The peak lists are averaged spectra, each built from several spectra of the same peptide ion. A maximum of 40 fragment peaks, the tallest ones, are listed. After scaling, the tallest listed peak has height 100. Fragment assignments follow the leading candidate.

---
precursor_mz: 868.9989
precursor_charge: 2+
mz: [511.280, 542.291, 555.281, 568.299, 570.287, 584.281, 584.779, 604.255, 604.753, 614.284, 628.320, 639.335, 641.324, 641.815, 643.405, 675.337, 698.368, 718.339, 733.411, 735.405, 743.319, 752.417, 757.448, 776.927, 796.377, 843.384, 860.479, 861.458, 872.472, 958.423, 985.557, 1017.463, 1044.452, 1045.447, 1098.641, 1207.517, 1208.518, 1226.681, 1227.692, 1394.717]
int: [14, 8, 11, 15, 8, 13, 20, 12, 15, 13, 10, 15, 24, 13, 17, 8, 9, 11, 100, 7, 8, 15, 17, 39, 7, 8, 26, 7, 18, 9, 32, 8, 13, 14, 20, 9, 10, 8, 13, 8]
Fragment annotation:
511.280  b6
639.335  b7
643.405  y6
733.411  y14++
735.405  b8-NH3
752.417  b8
757.448  y7
776.927  y15++
860.479  precursor-NH3++
872.472  y8
985.557  y9
1098.641  y10
1226.681  y11
1227.692  y11 M+1
Shortlist:
1. LASPAAQILDNGNLVLK [high]
Modified residues: none | Formula: C77H133N21O24 | Calculated monoisotopic mass: 1735.9832 Da | Explained intensity: 54% | Residues the ladder does not order: L1-A2, P4-A6, G12-K17

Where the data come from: Organism: Zea mays. Precursor fragmentation: CID.